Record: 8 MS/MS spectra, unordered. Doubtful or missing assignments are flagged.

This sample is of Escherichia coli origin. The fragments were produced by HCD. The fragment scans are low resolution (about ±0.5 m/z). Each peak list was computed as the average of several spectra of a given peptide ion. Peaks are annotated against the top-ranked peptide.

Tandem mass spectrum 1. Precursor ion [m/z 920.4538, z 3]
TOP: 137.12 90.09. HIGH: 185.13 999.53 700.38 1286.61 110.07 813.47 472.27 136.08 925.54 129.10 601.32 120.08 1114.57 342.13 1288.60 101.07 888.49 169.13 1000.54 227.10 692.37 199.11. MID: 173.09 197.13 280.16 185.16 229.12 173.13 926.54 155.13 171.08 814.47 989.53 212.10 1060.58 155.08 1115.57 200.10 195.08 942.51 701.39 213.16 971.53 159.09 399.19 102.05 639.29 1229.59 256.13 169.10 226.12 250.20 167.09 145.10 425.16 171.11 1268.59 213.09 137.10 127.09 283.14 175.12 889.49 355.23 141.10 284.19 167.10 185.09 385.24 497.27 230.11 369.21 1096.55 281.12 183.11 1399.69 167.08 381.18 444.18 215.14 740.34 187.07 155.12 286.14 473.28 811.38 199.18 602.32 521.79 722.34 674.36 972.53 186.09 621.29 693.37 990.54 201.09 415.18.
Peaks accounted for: 639.29 y12(2+) | 989.53 y19(2+) | 171.08 b3(2+) +K[Deamidated]LP | 159.09 y1-NH3 | 674.36 y6-NH3 | 215.14 a2
Matches:
1) K[Deamidated]LPEDTPVTAQTSIGDN[Deamidated]GEIVESTVR[Deamidated] [uncertain, 40%]
2) K[Deamidated]LPEDTPVTAQ[Deamidated]TSIGDN[Deamidated]GEIVESTVR [outside chance, 15%]
3) something unlisted [uncertain, 45%]
Positional isomers that this scan does not fully resolve.

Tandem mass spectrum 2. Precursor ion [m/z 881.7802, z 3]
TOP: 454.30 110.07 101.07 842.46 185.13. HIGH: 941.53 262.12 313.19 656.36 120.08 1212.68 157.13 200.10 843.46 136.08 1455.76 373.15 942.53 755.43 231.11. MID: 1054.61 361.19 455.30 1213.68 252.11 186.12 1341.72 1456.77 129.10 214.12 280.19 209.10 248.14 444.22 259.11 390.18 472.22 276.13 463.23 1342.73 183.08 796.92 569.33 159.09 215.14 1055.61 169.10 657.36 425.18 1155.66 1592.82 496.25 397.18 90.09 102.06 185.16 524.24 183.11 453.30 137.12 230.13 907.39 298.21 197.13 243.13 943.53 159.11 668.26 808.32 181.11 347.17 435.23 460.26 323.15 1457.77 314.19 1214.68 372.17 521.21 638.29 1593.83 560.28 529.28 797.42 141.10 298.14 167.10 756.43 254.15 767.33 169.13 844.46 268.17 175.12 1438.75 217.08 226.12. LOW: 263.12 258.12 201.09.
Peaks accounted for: 560.28 y5 | 185.13 b2 +IA | 313.19 b3 +Q | 231.11 b4(2+) +F[Deamidated] | 159.09 y1-NH3 | 167.10 b2-H2O | 444.22 b4-NH3 | 755.43 b7-H2O | 842.46 b8-H2O | 157.13 a2 or b3(2+) | 656.36 b12(2+) or b6-H2O | 110.07 imm. H
Matches:
1) IAQF[Deamidated]NVVSEAHNEGTIVSVSDGVIR[Deamidated] [uncertain, 60%]
2) something unlisted [uncertain, 40%]

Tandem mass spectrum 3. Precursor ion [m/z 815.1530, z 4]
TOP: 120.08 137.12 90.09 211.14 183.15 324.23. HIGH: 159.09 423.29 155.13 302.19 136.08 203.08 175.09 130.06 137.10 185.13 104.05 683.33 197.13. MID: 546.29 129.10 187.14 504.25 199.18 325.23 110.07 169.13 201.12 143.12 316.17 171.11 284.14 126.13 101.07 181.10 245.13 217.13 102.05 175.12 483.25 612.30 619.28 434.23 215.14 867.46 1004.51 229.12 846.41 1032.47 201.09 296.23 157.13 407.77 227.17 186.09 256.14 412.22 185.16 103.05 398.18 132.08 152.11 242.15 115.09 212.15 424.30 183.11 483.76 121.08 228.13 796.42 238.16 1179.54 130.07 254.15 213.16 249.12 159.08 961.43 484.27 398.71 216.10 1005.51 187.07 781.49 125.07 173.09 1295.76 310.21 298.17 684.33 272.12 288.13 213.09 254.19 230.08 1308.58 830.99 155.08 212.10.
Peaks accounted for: nothing assigned
Matches: no peptide assigned

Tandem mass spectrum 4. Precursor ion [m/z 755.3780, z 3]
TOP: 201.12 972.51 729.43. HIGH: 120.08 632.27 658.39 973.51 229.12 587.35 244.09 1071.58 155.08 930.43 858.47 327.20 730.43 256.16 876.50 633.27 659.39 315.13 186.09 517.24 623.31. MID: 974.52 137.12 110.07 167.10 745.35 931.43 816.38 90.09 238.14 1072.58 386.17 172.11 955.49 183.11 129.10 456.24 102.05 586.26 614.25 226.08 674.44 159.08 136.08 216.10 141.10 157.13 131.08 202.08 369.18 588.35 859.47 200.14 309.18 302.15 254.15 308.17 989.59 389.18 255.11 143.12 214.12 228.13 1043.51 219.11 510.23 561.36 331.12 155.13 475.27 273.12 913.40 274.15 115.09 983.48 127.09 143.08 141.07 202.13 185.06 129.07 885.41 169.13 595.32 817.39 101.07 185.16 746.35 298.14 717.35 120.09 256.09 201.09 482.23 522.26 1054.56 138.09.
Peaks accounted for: 482.23 y9(2+) | 159.08 b2 +GT | 256.16 b3 +P | 229.12 y2-H2O | 141.10 b2-H2O | 238.14 b3-H2O | 586.26 b7-H2O | 885.41 b10-H2O | 131.08 a2 | 228.13 a3 | 120.08 imm. F
Matches:
1) GTPGFSGADLAN[Deamidated]LVNEAALFAAR[Deamidated] [uncertain, 55%]
2) GTPGFSGADLANLVN[Deamidated]EAALFAAR[Deamidated] [outside chance, 20%]
3) GTPGFSGADLAN[Deamidated]LVN[Deamidated]EAALFAAR [outside chance, 10%]
Positional isomers that this scan does not fully resolve.

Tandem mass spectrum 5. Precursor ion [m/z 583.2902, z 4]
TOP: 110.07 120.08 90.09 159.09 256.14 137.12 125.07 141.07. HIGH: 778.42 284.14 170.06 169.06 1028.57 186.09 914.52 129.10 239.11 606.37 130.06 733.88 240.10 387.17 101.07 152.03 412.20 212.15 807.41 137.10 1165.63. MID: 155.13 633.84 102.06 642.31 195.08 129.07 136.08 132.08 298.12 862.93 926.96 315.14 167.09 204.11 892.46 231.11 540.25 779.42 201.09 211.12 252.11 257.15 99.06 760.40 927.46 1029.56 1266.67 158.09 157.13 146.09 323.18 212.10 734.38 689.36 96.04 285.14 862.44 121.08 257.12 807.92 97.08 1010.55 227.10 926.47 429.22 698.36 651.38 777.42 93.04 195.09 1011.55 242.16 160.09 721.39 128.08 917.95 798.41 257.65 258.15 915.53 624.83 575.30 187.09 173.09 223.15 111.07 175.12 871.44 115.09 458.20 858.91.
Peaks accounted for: 204.11 y2 +GK | 167.09 y3(2+) +E | 186.09 b2 +AN | 540.25 b14(3+) | 633.84 b16(3+) +DR[Label:13C(6)15N(4)] | 129.10 y1-H2O | 315.14 y3-H2O | 169.06 b2-NH3 | 926.47 b8-NH3 | 158.09 a2 | 110.07 imm. H | 120.08 imm. F | 159.09 imm. W
Matches:
1) ANPWQQFAETHNK[Label:13C(6)15N(2)]GDR[Label:13C(6)15N(4)]VEGK [probable, 90%]
Cleavages seen: 5 of 19

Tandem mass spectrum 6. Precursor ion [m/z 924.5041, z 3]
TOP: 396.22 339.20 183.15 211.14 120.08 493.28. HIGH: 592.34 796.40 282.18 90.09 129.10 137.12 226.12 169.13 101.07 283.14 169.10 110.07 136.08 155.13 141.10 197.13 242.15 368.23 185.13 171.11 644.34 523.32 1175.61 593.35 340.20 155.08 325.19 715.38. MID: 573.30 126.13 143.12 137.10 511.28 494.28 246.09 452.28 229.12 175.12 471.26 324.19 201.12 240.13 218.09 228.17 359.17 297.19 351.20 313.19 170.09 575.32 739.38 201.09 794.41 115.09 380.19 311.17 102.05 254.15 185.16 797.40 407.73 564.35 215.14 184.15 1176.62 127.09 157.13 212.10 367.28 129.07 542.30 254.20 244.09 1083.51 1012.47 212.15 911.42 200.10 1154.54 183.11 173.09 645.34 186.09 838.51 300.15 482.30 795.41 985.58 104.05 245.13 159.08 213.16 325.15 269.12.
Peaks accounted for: 201.12 y3(2+) +LVK[Acetyl] | 644.34 b13(2+) | 171.11 y1-H2O | 380.19 b4-H2O | 185.13 a2 | 110.07 imm. H | 120.08 imm. F
Matches:
1) [Acetyl]-LGANPVPLQLAIGAEEHFTGVVDLVK[Acetyl] [uncertain, 60%]
2) something unlisted [uncertain, 40%]

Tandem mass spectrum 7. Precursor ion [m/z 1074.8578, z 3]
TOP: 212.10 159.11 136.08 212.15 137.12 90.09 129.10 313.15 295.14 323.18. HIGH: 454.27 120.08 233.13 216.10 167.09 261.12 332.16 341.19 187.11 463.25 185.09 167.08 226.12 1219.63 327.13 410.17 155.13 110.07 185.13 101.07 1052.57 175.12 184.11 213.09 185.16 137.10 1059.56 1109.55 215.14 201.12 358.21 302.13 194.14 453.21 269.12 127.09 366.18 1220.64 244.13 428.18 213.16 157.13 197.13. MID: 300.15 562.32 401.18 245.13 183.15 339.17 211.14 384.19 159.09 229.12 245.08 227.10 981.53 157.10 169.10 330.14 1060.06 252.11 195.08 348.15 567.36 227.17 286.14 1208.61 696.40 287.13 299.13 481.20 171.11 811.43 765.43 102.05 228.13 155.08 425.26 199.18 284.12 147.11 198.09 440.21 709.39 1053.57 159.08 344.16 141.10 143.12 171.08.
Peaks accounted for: 147.11 y1 +K | 167.09 y3(2+) +EG | 244.13 b2 +[Carbamidomethyl]-SV | 129.10 y1-H2O | 226.12 b2-H2O | 341.19 b3-H2O | 811.43 b8-H2O | 216.10 a2 | 428.18 y4-H2O or a4 | 136.08 imm. Y
Matches:
1) [Carbamidomethyl]-SVDPNTASPYASYLQYGH[Carbamidomethyl]IAGIDEILEGK [outside chance, 30%]
2) [Carbamidomethyl]-SVDPNTASPYASYLQYGHIAGIDE[Carbamidomethyl]ILEGK [outside chance, 5%]
3) [Carbamidomethyl]-SVDPNTASPYASYLQYGHIAGID[Carbamidomethyl]EILEGK [outside chance, 5%]
4) something unlisted [uncertain, 60%]
Positional isomers that this scan does not fully resolve.

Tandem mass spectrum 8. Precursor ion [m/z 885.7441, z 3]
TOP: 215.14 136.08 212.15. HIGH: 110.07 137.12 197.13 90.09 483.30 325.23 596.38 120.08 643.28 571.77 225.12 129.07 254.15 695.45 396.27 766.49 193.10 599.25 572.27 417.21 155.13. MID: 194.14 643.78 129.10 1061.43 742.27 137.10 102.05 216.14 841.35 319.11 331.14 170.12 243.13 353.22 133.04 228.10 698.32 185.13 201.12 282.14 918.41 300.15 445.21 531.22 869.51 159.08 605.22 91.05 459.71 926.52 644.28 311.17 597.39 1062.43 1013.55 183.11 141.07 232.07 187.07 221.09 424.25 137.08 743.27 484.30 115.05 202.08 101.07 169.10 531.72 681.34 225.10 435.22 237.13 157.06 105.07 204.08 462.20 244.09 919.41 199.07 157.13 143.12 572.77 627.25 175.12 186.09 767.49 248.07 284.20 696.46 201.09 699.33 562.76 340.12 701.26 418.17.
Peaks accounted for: 204.08 y1 +K[Carbamidomethyl] | 445.21 y4 +AIG | 918.41 y9 | 243.13 b2 +EI | 300.15 b3 +G | 869.51 b15(2+) | 187.07 y1-NH3 | 225.12 b2-H2O | 282.14 b3-H2O | 681.34 b6-H2O | 102.05 a1 | 215.14 a2 | 1061.43 a9 | 110.07 imm. H | 120.08 imm. F | 136.08 imm. Y | 919.41 y9 iso1
Matches:
1) EIGYVHSDM[Carbamidomethyl]GFDANS[Carbamidomethyl]CAVLSAIGK[Carbamidomethyl] [favoured, 65%]
2) something unlisted [outside chance, 35%]